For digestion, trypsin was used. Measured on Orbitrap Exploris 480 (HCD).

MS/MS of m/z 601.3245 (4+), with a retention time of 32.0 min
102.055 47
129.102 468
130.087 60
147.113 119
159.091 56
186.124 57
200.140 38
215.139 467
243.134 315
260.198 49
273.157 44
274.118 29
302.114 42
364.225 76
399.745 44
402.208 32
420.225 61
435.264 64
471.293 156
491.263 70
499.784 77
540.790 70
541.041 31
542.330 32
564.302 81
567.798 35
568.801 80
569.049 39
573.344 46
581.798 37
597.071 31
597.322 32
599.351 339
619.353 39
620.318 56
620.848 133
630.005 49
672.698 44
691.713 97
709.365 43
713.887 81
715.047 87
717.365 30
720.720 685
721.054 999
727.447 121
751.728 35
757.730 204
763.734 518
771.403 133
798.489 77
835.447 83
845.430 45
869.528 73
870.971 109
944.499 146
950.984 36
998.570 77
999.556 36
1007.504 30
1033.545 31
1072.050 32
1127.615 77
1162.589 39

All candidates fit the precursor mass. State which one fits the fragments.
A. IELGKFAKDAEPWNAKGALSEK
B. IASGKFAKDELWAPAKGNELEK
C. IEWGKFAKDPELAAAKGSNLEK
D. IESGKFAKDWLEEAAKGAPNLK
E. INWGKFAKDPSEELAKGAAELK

IESGKFAKDWLEEAAKGAPNLK, listed as D. How many b and y ions does each candidate match? 4 for A, 5 for B, 5 for C, 30 for D and 5 for E.

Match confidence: 0.99
Fragment annotation:
147.113 y1
260.198 y2
471.293 y4
542.330 y5
599.351 y6
727.447 y7
364.225 y7++
798.489 y8
399.745 y8++
869.528 y9
435.264 y9++
998.570 y10
499.784 y10++
1127.615 y11
564.302 y11++
620.848 y12++
713.887 y13++
771.403 y14++
835.447 y15++
870.971 y16++
944.499 y17++
630.005 y17+++
672.698 y18+++
691.713 y19+++
720.720 y20+++
540.790 y20++++
763.734 y21+++
243.134 b2
1162.589 b10
581.798 b10++
1072.050 b20++
129.102 y1-H2O
130.087 y1-NH3
999.556 y18-H2O++
215.139 a2
597.071 p-NH3++++
186.124 internal-GK
200.140 internal-AK
273.157 internal-SGK
274.118 internal-DW-CO
302.114 internal-DW
420.225 internal-SGKF
102.055 immonium E
159.091 immonium W
541.041 y20++++ isotope
597.322 p-NH3++++ isotope
721.054 y20+++ isotope